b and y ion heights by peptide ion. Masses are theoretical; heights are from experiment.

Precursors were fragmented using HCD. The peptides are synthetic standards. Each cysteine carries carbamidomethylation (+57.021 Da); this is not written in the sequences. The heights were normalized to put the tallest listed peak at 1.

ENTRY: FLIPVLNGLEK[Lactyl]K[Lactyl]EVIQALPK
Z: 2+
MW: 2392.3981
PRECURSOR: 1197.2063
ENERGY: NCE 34
ProductMz | norm. int. | annotation
---: | ---: | ---:
147.113 | 0.20 | y1
244.166 | 1.00 | y2
261.160 | 0.99 | b2
357.250 | 0.18 | y3
374.244 | 0.16 | b3
556.345 | 0.28 | y5
570.365 | 0.20 | b5
669.429 | 0.26 | y6
897.540 | 0.19 | y8
1097.656 | 0.23 | y9
1596.921 | 0.24 | y13
1710.964 | 0.20 | y14

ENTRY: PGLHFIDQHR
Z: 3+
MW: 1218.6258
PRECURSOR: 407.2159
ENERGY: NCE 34
ProductMz | norm. int. | annotation
---: | ---: | ---:
155.081 | 0.22 | b2
156.593 | 0.05 | y2 2+
175.119 | 1.00 | y1
203.116 | 0.10 | b4 2+
268.166 | 0.12 | b3
276.650 | 0.06 | b5 2+
312.178 | 0.19 | y2
334.677 | 0.04 | y5 2+
390.706 | 0.03 | b7 2+
405.224 | 0.58 | b4
440.236 | 0.94 | y3
476.741 | 0.20 | y7 2+
552.293 | 0.21 | b5
555.263 | 0.96 | y4
561.794 | 0.03 | y9 2+
668.347 | 0.70 | y5
780.404 | 0.02 | b7
815.416 | 0.73 | y6
952.475 | 0.07 | y7

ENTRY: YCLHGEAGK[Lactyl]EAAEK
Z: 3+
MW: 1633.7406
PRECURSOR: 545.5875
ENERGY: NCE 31
ProductMz | norm. int. | annotation
---: | ---: | ---:
147.113 | 1.00 | y1
274.140 | 0.05 | y5 2+
276.155 | 0.32 | y2
316.136 | 0.03 | b5 2+
347.193 | 0.30 | y3
402.709 | 0.04 | y7 2+
418.230 | 0.63 | y4
438.227 | 0.06 | y8 2+
531.259 | 0.05 | y10 2+
547.272 | 0.79 | y5
574.244 | 0.02 | b4
599.789 | 0.39 | y11 2+
609.266 | 0.25 | b10 2+
631.266 | 0.15 | b5
656.331 | 0.19 | y12 2+
747.388 | 0.11 | y6
760.308 | 0.04 | b6
804.410 | 0.26 | y7
875.447 | 0.04 | y8
888.367 | 0.14 | b8
1004.490 | 0.20 | y9
1061.511 | 0.30 | y10
1198.570 | 0.16 | y11

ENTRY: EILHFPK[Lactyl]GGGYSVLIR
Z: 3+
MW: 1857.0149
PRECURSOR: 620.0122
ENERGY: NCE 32
ProductMz | norm. int. | annotation
---: | ---: | ---:
175.119 | 1.00 | y1
243.134 | 0.21 | b2
247.142 | 0.10 | b4 2+
250.681 | 0.05 | y4 2+
288.203 | 0.30 | y2
401.287 | 0.31 | y3
469.261 | 0.05 | b7 2+
493.277 | 0.23 | b4
497.771 | 0.05 | b8 2+
500.355 | 0.55 | y4
587.388 | 0.94 | y5
609.846 | 0.09 | y11 2+
636.325 | 0.02 | b11 2+
640.345 | 0.45 | b5
683.380 | 0.08 | y12 2+
750.451 | 0.20 | y6
807.472 | 0.31 | y7
864.494 | 0.24 | y8
921.515 | 0.77 | y9
937.514 | 0.09 | b7
994.536 | 0.06 | b8
1108.579 | 0.06 | b10
1121.631 | 0.01 | y10
1218.684 | 0.16 | y11
1271.642 | 0.01 | b11
1365.753 | 0.06 | y12
1570.826 | 0.01 | b14

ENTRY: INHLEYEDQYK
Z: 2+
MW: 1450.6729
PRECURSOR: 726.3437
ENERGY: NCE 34
ProductMz | norm. int. | annotation
---: | ---: | ---:
147.113 | 0.36 | y1
228.134 | 0.08 | b2
310.176 | 0.41 | y2
365.193 | 1.00 | b3
438.235 | 0.19 | y3
478.277 | 0.15 | b4
507.730 | 0.03 | b8 2+
553.262 | 0.23 | y4
607.320 | 0.17 | b5
612.780 | 0.43 | y9 2+
669.802 | 0.14 | y10 2+
682.304 | 0.16 | y5
770.383 | 0.08 | b6
845.368 | 0.32 | y6
899.426 | 0.07 | b7
974.410 | 0.67 | y7
1014.453 | 0.16 | b8
1087.494 | 0.65 | y8
1142.511 | 0.08 | b9
1224.553 | 0.15 | y9
1305.575 | 0.02 | b10

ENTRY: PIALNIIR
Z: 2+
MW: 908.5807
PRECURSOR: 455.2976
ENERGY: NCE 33
ProductMz | norm. int. | annotation
---: | ---: | ---:
175.119 | 0.11 | y1
211.144 | 0.21 | b2
282.181 | 0.14 | b3
288.203 | 0.02 | y2
401.287 | 0.02 | y3
515.330 | 0.10 | y4
628.414 | 0.17 | y5
699.451 | 1.00 | y6
812.535 | 0.35 | y7

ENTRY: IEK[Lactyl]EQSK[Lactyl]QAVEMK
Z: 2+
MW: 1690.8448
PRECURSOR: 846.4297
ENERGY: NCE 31
ProductMz | norm. int. | annotation
---: | ---: | ---:
147.113 | 1.00 | y1
243.134 | 0.57 | b2
278.153 | 0.89 | y2
394.195 | 0.01 | b6 2+
407.196 | 0.93 | y3
443.250 | 0.77 | b3
453.242 | 0.12 | y7 2+
496.758 | 0.04 | y8 2+
506.264 | 0.59 | y4
577.301 | 0.63 | y5
625.308 | 0.05 | y10 2+
705.360 | 0.41 | y6
707.857 | 0.13 | b11 2+
773.377 | 0.06 | b12 2+
787.383 | 0.06 | b6
905.476 | 0.26 | y7
987.499 | 0.03 | b7
992.508 | 0.45 | y8
1120.567 | 0.02 | y9

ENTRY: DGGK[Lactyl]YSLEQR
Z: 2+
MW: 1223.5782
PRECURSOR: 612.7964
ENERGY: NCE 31
ProductMz | norm. int. | annotation
---: | ---: | ---:
173.056 | 0.12 | b2
175.119 | 0.30 | y1
230.077 | 0.07 | b3
303.178 | 0.22 | y2
397.190 | 0.01 | b7 2+
430.193 | 0.17 | b4
432.220 | 0.19 | y3
498.261 | 0.06 | y7 2+
545.304 | 0.15 | y4
593.257 | 0.03 | b5
632.336 | 0.66 | y5
793.373 | 0.01 | b7
795.400 | 1.00 | y6
995.516 | 0.04 | y7
1052.537 | 0.04 | y8